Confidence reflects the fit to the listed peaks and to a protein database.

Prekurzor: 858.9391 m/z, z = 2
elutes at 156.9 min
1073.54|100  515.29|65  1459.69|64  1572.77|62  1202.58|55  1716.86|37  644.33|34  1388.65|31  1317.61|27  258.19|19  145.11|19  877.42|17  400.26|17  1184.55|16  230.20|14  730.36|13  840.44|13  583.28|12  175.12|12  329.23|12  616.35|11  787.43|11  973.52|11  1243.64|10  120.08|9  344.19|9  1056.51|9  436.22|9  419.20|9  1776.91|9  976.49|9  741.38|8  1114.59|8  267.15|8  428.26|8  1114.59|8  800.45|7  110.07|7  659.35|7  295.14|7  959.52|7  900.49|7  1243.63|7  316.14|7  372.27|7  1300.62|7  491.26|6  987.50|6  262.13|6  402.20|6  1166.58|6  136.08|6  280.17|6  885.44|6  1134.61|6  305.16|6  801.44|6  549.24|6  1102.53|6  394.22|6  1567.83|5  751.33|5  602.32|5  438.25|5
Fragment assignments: 175.12 -> y1; 230.20 -> a1; 258.19 -> b1; 267.15 -> internal FF-CO; 295.14 -> internal FF; 305.16 -> y2-NH3; 329.23 -> b2; 372.27 -> a3; 400.26 -> b3; 419.20 -> y3-NH3; 436.22 -> y3; 491.26 -> internal PVFF; 515.29 -> b4; 583.28 -> y4; 644.33 -> b5; 730.36 -> y5; 741.38 -> b6; 840.44 -> b7; 877.42 -> y6; 959.52 -> a8; 976.49 -> y7; 987.50 -> b8; 1056.51 -> y8-NH3; 1073.54 -> y8; 1134.61 -> b9; 1184.55 -> y9-H2O; 1202.58 -> y9; 1300.62 -> y10-NH3; 1317.61 -> y10; 1388.65 -> y11; 1459.69 -> y12; 1716.86 -> prec
Peptide matches:
* [iTRAQ4plex]-LAADEPVFFFNFR, probability 80%
* [iTRAQ4plex]-IAADEPVFFFNFR, probability 20%
The sequence fits with Ile and with Leu.
Precursor neutral mass: 1715.864 Da

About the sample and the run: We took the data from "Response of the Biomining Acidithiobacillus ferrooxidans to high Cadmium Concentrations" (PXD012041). Species of origin: Acidithiobacillus ferrooxidans ATCC 53993. Conditions of this sample: strain: ATCC 53993; material: cells; itraq mix: control (114), adapted to 100 mM CdSO4 (115), 60 min shock in 75 mM CdSO4 (116). The sample was digested using trypsin. Mass spectrometer used: TripleTOF 5600.